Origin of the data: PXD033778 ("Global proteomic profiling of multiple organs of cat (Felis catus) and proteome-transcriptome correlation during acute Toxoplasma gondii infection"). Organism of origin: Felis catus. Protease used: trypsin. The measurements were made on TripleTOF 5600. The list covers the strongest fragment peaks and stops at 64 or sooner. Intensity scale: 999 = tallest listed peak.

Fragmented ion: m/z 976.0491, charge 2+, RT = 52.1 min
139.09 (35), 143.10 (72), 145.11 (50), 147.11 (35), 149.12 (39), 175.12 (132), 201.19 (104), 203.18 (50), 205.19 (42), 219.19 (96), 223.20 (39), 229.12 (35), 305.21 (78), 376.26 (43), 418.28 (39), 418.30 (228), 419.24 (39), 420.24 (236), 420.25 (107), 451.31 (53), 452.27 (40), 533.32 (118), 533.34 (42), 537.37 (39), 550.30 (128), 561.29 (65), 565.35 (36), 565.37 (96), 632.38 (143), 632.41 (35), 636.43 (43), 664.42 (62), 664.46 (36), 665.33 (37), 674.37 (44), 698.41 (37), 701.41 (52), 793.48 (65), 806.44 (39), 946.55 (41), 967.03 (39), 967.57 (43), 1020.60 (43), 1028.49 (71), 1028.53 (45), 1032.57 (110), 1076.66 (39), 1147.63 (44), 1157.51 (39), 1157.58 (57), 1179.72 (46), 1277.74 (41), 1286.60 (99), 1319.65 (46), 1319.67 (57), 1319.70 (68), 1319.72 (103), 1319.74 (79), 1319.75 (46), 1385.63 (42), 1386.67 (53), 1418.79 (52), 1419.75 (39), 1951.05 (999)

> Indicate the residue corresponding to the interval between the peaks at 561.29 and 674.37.
Spacing 113.08 -> leucine or isoleucine (L/I), residue mass 113.08.

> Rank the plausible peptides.
(+304.21)-DLVSSLTSGLLTIGDR
Probability: 99%

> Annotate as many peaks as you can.
175.12 is y1, 561.29 is y5, 674.37 is y6, 1032.57 is y10, 1319.72 is y13, 1418.79 is y14, 420.24 is b1, 533.32 is b2, 632.38 is b3, 806.44 is b5, 1020.60 is b7, 1277.74 is b10, 701.41 is b4-H2O

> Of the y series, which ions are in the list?
y1, y5, y6, y10, y13 and y14.

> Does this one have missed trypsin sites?
None present.

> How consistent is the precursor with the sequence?
Calculation gives m/z 976.0543, hence an error of -5.3 ppm.

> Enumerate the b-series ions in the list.
b1, b2, b3, b5, b7 and b10.